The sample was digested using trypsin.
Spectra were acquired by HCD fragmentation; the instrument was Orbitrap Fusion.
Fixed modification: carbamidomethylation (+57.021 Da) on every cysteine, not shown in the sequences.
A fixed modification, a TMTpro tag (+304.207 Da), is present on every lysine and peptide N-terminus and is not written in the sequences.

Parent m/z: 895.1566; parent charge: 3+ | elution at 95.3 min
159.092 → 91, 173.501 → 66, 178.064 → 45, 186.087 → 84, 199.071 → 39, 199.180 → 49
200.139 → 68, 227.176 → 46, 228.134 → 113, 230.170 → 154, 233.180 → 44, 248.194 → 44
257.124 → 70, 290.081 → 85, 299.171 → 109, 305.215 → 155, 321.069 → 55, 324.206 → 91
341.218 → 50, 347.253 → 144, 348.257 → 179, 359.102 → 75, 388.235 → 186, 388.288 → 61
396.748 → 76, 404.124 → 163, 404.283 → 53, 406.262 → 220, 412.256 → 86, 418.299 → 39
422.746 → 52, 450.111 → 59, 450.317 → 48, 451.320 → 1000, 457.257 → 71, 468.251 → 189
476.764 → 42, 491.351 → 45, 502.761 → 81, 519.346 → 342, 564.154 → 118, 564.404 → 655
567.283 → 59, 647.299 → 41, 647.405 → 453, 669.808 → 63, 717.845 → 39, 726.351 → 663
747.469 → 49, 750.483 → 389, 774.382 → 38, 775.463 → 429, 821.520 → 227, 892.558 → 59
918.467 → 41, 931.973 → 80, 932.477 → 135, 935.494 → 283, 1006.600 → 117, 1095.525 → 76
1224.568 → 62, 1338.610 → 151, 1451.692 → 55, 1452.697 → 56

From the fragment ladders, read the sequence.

The precursor is at m/z 895.1566, its charge is 3+, and its neutral mass is 2682.448 Da.

y ions, from the C-terminus, starting at water plus a proton (19.018):
y1 451.320: +432.302 = K(+304.21)
y2 564.404: +113.084 = L/I
y3 750.483: +186.079 = W
y4 821.520: +71.037 = A
y5 892.558: +71.038 = A
y6 1006.600: +114.042 = N
The whole peptide (MH+) lies 1676.86 above the last y ion, matching residues left unassigned

b ions in order from the N-terminus, measured from a proton (1.007):
b1 406.262: +405.255 = T with the terminal +304.21
b2 519.346: +113.084 = L/I
b3 647.405: +128.059 = Q
b4 775.463: +128.058 = Q
b5 935.494: +160.031 = C(+57.02)
b6 1095.525: +160.031 = C(+57.02)
b7 1224.568: +129.043 = E
b8 1338.610: +114.042 = N
b9 1451.692: +113.082 = L/I

The complement of y 1006.600 lies 226.17 from b 1451.692: perhaps L/I + L/I

Reading, N- to C-terminus: TLQQCCENL<226.17>NAAWLK (unresolved stretches are given as masses). Leu and Ile weigh the same, so both are written L.

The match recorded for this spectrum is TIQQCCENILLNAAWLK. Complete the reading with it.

226.17 Da is LL, whose residues add up to 226.168.
Its calculated mass is 2682.448 Da, and the precursor gives 2682.448.

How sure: near certain
Peak assignments: 159.092: imm. W, 186.087: internal NA, 199.180: internal IL-CO, 200.139: internal NI-CO, 227.176: internal IL, 228.134: internal NI, 257.124: internal QQ, 290.081: internal CE, 299.171: internal LNA, 305.215: intact tag, 321.069: internal CC, 341.218: internal NIL, 404.124: internal CEN, 406.262: b1+, 412.256: internal LLNA, 450.111: internal CCE, 451.320: y1+, 491.351: a2+, 519.346: b2+, 564.154: internal CCEN, 564.404: y2+, 647.405: b3+, 747.469: a4+, 750.483: y3+, 775.463: b4+, 821.520: y4+, 892.558: y5+, 918.467: b5-NH3+, 935.494: b5+, 1006.600: y6+, 1095.525: b6+, 1224.568: b7+, 1338.610: b8+, 1451.692: b9+, 1452.697: b9+ isotope